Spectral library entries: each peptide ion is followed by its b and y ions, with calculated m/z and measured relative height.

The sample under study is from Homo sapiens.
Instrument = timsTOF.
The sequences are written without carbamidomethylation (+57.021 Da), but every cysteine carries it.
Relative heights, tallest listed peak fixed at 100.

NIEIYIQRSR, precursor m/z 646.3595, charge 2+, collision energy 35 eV
228.134 89 b2
357.177 34 b3
470.261 59 b4
546.311 45 y4
633.324 72 b5
659.395 68 y5
746.408 100 b6
1064.585 55 y8
1117.600 25 b9

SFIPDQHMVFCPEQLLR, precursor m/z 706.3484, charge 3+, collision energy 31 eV
235.108 62 b2
288.203 88 y2
348.192 34 b3
529.346 29 y4
730.328 64 b12(2+)
755.441 46 y6
779.387 39 y12(2+)
858.879 46 b14(2+)
885.427 100 y14(2+)
915.472 33 y7
941.969 34 y15(2+)
956.429 46 b8
1161.609 28 y9
1202.566 26 b10
1292.649 74 y10

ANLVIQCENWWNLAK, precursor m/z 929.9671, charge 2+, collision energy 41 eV
218.150 25 y2
299.171 100 b3
331.234 14 y3
398.240 66 b4
445.277 33 y4
511.324 37 b5
631.356 11 y5
639.382 51 b6
799.413 13 b7
817.436 26 y6
928.456 45 b8
931.478 40 y7
1042.499 18 b9
1060.521 39 y8
1220.552 26 y9
1228.578 20 b10
1348.610 29 y10
1414.657 12 b11
1461.694 26 y11
1673.847 25 y13

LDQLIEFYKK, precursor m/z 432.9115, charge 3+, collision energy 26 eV
293.173 50 y4(2+)
357.177 47 b3
438.271 61 y3
534.808 67 y8(2+)
583.345 66 b5
585.340 56 y4
592.322 100 y9(2+)
714.382 61 y5
827.466 72 y6
940.550 54 y7

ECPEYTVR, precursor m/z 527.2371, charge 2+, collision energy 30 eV
274.187 16 y2
290.081 12 b2
375.235 29 y3
538.298 32 y4
667.341 21 y5
764.394 100 y6

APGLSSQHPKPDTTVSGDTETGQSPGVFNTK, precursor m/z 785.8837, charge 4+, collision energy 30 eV
509.272 100 y4
568.291 41 y11(2+)
632.812 45 y12(2+)
641.325 85 b7
665.362 21 y6
758.891 57 b15(2+)
762.414 28 y7
778.384 39 b8
849.446 46 y8
938.955 42 b19(2+)
977.505 74 y9
1003.477 81 b20(2+)
1034.526 58 y10
1082.511 38 b22(2+)
1135.574 29 y11
1146.541 77 b23(2+)
1190.057 52 b24(2+)

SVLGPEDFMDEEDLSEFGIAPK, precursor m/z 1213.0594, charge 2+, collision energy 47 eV
315.203 100 y3
632.377 68 y6
698.336 32 b7
761.419 54 y7
845.404 79 b8
976.444 38 b9
1076.562 85 y10

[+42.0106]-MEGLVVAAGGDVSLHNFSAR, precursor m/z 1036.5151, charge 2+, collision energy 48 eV
303.101 69 b2
360.122 99 b3
473.206 35 b4
480.257 32 y4
572.275 100 b5
594.299 81 y5
671.343 84 b6
731.358 38 y6
742.380 38 b7
813.417 31 b8
931.474 70 y8
1030.543 55 y9
1202.591 35 y11
1259.613 26 y12
1330.650 60 y13
1401.687 89 y14

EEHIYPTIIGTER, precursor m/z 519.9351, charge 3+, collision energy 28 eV
304.162 56 y2
396.151 34 b3
405.209 58 y3
443.753 72 y8(2+)
462.231 89 y4
509.235 29 b4
575.315 100 y5
577.298 63 b10(2+)
672.299 52 b5
688.399 49 y6
692.343 36 b12(2+)
789.446 34 y7
870.399 70 b7
886.499 21 y8
983.483 21 b8

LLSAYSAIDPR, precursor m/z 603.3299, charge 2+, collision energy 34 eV
227.175 52 b2
272.172 79 y2
314.207 56 b3
385.245 18 b4
387.199 24 y3
548.308 42 b5
571.320 56 y5
635.340 17 b6
658.352 56 y6
706.377 45 b7
821.415 41 y7
892.452 83 y8
934.488 24 b9
979.484 100 y9
1092.568 25 y10

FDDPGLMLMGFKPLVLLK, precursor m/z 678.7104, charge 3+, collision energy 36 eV
260.197 35 y2
263.103 27 b2
341.747 12 y6(2+)
373.281 32 y3
378.130 100 b3
405.794 9 y7(2+)
472.349 33 y4
475.182 5 b4
507.839 26 y9(2+)
532.204 10 b5
573.359 31 y10(2+)
585.433 8 y5
629.901 39 y11(2+)
645.288 8 b6
682.486 86 y6
695.422 64 y12(2+)
725.349 8 b13(2+)
751.964 18 y13(2+)
776.328 18 b7
780.474 76 y14(2+)
810.581 27 y7
829.001 98 y15(2+)
831.425 10 b15(2+)
886.514 71 y16(2+)
887.967 13 b16(2+)
889.412 17 b8
944.028 49 y17(2+)
944.509 10 b17(2+)
957.650 23 y8
1014.671 53 y9
1077.474 9 b10
1145.712 41 y10
1258.796 3 y11
1389.836 10 y12
1559.942 4 y14
1661.843 4 b15

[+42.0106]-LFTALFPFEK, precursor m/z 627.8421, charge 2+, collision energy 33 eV
276.155 87 y2
303.170 73 b2
404.218 66 b3
423.224 45 y3
475.255 35 b4
520.277 100 y4
588.339 71 b5
667.345 55 y5
780.429 68 y6
851.466 68 y7
952.514 38 y8
1099.582 82 y9